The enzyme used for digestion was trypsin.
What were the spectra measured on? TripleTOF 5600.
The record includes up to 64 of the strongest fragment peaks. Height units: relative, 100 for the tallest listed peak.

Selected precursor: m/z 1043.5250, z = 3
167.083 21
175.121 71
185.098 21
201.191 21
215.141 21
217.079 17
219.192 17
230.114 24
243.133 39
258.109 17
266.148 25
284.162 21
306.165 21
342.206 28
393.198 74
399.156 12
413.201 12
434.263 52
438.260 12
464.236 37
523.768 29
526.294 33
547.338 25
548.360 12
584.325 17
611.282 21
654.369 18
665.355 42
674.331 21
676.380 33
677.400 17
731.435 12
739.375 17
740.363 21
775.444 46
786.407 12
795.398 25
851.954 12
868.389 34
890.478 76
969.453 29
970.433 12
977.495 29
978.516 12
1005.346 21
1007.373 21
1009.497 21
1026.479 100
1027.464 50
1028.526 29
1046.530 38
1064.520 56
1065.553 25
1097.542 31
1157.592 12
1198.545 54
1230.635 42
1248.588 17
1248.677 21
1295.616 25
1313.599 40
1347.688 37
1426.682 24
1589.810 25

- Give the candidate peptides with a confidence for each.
  [+304.2054]-EIEVDSSPSVLEILDTAGTEQFASMR - 0.99

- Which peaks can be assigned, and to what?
  175.121 y1; 215.141 int IE-CO; 230.114 int TAG; 243.133 int IE; 258.109 int EQ; 284.162 int PSV; 306.165 y2; 342.206 int IEV; 393.198 y3; 434.263 b1; 464.236 y4; 547.338 b2; 676.380 b3; 775.444 b4; 868.389 y7; 890.478 b5; 969.453 y8; 977.495 b6; 1026.479 y9; 1046.530 b7-H2O; 1198.545 y11; 1230.635 b9-H2O; 1313.599 y12; 1347.688 b10; 1426.682 y13; 1589.810 b12

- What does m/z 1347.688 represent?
  Peak m/z 1347.688 -> b10: the first 10 residues (EIEVDSSPSV), charge 1+.

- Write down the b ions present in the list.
  b1, b2, b3, b4, b5, b6, b10 and b12.

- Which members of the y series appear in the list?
  y1, y2, y3, y4, y7, y8, y9, y11, y12 and y13.